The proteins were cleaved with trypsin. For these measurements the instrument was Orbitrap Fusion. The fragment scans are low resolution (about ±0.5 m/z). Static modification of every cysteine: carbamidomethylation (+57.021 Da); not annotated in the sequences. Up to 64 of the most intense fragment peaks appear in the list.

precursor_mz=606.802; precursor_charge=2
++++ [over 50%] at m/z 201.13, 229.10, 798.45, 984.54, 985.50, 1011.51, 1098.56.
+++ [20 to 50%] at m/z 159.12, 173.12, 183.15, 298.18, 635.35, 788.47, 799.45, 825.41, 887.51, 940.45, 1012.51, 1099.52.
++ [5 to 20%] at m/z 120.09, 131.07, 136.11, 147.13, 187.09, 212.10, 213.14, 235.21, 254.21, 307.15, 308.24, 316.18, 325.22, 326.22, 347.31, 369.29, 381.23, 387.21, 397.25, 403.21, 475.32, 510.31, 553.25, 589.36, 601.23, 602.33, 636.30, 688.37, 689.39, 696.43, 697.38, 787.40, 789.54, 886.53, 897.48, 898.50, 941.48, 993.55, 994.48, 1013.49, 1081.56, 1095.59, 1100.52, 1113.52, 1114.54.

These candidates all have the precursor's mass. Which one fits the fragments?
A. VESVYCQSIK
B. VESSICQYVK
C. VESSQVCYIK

A, sequence VESVYCQSIK. The matched b and y ions number 10 for A, 8 for B and 7 for C.

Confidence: very strong
Ions assigned: imm(Y) 136.11, y1 147.13, a2 201.13, b2 229.10, b3-H2O 298.18, b3 316.18, y3 347.31, a4 387.21, b4-H2O 397.25, y4 475.32, y5 635.35, y5+i 636.30, y6 798.45, y6+i 799.45, y7 897.48, y7+i 898.50, y8 984.54, y8+i 985.50, y9-H2O 1095.59, y9 1113.52, y9+i 1114.54